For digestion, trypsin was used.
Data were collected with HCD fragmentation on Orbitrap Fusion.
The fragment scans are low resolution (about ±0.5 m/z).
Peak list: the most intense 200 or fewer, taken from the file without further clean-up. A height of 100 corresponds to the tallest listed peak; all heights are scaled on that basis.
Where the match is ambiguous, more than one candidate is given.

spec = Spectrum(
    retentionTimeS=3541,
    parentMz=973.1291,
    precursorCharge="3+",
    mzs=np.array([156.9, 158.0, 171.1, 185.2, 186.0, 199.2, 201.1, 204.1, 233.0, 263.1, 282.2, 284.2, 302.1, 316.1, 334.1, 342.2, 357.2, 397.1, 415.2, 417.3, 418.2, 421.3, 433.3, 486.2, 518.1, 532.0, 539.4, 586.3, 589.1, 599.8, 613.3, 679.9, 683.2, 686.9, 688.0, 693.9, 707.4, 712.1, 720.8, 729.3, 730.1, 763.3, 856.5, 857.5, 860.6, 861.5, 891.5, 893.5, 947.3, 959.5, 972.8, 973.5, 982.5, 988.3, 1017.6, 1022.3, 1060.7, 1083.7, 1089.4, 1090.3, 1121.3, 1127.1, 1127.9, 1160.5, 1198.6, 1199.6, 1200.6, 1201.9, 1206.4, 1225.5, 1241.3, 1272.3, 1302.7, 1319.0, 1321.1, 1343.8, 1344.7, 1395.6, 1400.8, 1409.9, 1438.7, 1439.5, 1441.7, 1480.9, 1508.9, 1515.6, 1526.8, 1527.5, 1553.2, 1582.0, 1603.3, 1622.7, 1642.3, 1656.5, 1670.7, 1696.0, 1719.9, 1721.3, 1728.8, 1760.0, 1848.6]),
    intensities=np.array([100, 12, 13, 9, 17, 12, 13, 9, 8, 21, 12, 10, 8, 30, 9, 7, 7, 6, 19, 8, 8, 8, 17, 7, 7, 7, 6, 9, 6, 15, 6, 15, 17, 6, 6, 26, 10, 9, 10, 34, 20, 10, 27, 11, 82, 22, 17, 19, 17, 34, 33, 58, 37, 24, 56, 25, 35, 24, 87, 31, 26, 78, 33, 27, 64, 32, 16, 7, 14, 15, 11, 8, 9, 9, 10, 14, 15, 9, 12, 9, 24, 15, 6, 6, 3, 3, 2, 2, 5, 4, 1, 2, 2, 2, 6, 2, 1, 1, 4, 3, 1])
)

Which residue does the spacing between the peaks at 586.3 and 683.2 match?
The difference is 96.9, which corresponds to proline (P), residue mass 97.1.

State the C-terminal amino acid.
Phenylalanine, F.

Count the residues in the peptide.
The peptide has 29 residues.

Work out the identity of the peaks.
171.1,a2
199.2,b2
263.1,y2
316.1,y3-H2O
334.1,y3
342.2,y6++
486.2,b10++
586.3,y5
683.2,y6
763.3,y15++
856.5,b9
857.5,b9 13C
860.6,y17++
947.3,b20++
1160.5,y23++
1198.6,b12
1199.6,b12 13C
1225.5,y24++
1319.0,b27-H2O++
1400.8,y28-H2O++
1409.9,y28++
1438.7,y14
1439.5,y14 13C
1622.7,y16
1719.9,y17

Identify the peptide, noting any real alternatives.
VVGGRENGSDNLPPSPGSGDQTLPDHAPF (high, 99%)

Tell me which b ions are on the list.
b2, b9, b10, b12 and b20.